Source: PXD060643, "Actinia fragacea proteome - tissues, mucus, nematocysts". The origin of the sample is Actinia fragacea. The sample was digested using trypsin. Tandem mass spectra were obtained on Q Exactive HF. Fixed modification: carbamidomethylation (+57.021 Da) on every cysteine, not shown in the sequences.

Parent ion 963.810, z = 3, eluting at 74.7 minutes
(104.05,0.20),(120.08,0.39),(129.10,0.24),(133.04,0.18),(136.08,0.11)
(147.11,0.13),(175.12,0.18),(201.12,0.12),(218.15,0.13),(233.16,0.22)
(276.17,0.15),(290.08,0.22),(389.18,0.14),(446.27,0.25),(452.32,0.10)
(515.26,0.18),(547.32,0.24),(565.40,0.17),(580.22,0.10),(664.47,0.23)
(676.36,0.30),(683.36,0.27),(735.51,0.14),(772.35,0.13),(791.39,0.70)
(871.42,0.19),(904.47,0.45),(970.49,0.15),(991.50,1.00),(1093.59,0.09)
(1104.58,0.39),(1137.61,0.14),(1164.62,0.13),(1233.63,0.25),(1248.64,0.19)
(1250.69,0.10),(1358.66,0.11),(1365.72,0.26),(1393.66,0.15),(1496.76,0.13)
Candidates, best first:
- KPLLLVAGDDDLDMCELSLDETGLTR	confident, 99%
Modifications: only the fixed ones; Molecular formula: C122H205N31O45S2; Explained intensity: 72%; Bond coverage: 18 of 25; Measured neutral mass: 2888.408 Da; Order not fixed by the main ion series: K1-L4, G8-D11, G23-L24
Fragment ions:
(104.05,0.20) = M immonium,(120.08,0.39) = none,(129.10,0.24) = none,(133.04,0.18) = C(cam) immonium,(136.08,0.11) = none
(147.11,0.13) = none,(175.12,0.18) = y1,(201.12,0.12) = internal LS,(218.15,0.13) = b4-NH3++,(233.16,0.22) = none
(276.17,0.15) = y2,(290.08,0.22) = internal CE,(389.18,0.14) = none,(446.27,0.25) = y4,(452.32,0.10) = b4
(515.26,0.18) = none,(547.32,0.24) = y5,(565.40,0.17) = b5,(580.22,0.10) = none,(664.47,0.23) = b6
(676.36,0.30) = y6,(683.36,0.27) = b13++,(735.51,0.14) = b7,(772.35,0.13) = none,(791.39,0.70) = y7
(871.42,0.19) = none,(904.47,0.45) = y8,(970.49,0.15) = none,(991.50,1.00) = y9,(1093.59,0.09) = none
(1104.58,0.39) = y10,(1137.61,0.14) = b11,(1164.62,0.13) = none,(1233.63,0.25) = y11,(1248.64,0.19) = none
(1250.69,0.10) = b12,(1358.66,0.11) = none,(1365.72,0.26) = b13,(1393.66,0.15) = y12,(1496.76,0.13) = b14